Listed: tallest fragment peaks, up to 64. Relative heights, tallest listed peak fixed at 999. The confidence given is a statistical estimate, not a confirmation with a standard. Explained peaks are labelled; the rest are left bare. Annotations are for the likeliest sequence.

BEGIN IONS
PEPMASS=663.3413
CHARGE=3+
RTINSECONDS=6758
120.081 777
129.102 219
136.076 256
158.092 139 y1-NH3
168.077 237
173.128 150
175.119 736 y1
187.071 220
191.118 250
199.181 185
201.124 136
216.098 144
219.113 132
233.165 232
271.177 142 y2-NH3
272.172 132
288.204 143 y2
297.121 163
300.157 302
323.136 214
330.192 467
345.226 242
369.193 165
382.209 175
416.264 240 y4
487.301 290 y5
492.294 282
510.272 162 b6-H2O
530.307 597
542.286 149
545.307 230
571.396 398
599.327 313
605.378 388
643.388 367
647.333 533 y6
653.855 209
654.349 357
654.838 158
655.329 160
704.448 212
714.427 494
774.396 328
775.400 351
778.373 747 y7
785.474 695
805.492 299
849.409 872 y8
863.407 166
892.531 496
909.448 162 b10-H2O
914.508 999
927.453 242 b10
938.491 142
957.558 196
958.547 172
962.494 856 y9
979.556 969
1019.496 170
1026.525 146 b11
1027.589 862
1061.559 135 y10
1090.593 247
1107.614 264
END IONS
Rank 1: QAAGVTVNDAVLAMC(cam)AGALR, 0.90
PTMs: carbamidomethylation on C15
Formula: C82H142N26O27S2
Intensity explained: 26%
From protein: Probable diacyglycerol O-acyltransferase tgs2 (tgs2, P9WKC7)
Order not shown by the fragments: Q1-A10, G17-A18
Likely co-fragmented peptide: FAQSSTVLFLGR/2 at m/z 663.37, with 219.11 -> b2 | 345.23 -> y3 | 492.29 -> y4 | 605.38 -> y5 | 704.45 -> y6 | 805.49 -> y7 | 892.53 -> y8 | 979.56 -> y9 | 1107.61 -> y10

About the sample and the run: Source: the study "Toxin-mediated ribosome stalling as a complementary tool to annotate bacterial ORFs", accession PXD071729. The biological source of the sample is Mycobacterium tuberculosis H37Rv. Proteolytic enzyme: trypsin. Acquired on Orbitrap Eclipse.